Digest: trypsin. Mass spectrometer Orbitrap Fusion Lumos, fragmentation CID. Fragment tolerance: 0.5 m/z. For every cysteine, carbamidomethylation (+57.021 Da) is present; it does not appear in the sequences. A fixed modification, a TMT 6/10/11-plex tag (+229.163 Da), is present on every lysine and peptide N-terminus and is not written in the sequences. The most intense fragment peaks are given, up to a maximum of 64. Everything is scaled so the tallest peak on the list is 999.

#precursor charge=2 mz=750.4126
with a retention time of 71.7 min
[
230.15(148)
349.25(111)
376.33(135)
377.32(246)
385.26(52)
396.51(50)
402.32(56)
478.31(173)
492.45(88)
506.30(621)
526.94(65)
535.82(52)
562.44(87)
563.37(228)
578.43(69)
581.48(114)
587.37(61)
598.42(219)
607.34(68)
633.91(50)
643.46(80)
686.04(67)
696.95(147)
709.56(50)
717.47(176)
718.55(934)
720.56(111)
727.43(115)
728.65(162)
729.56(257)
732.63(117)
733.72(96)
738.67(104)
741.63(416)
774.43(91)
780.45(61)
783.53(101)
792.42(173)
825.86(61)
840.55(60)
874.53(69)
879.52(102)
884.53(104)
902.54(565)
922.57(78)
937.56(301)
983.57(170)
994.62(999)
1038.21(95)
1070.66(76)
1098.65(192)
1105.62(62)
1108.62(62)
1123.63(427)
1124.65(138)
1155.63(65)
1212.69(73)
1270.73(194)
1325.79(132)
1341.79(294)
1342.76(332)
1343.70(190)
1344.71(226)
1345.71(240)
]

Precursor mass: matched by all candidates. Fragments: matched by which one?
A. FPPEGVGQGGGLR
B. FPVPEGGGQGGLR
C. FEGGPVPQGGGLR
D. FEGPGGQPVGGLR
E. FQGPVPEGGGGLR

Pick D, FEGPGGQPVGGLR. Counting the matched b and y ions gives 9 for A, 9 for B, 15 for C, 18 for D and 8 for E.

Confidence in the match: 0.99
Annotation: a1 (349.25), b1 (377.32), y4-NH3 (385.26), y4 (402.32), a2 (478.31), b2 (506.30), y12^2 (562.44), b3 (563.37), y6-NH3 (581.48), y6 (598.42), b4-NH3 (643.46), y7-NH3 (709.56), b5 (717.47), precursor-H2O^2 (741.63), b6 (774.43), y8 (783.53), y9 (840.55), a7 (874.53), b7-H2O (884.53), b7 (902.54), y10 (937.56), y11 (994.62), a9 (1070.66), b9 (1098.65), y12-H2O (1105.62), y12 (1123.63), y12 iso1 (1124.65), b10 (1155.63), b11 (1212.69), b12 (1325.79)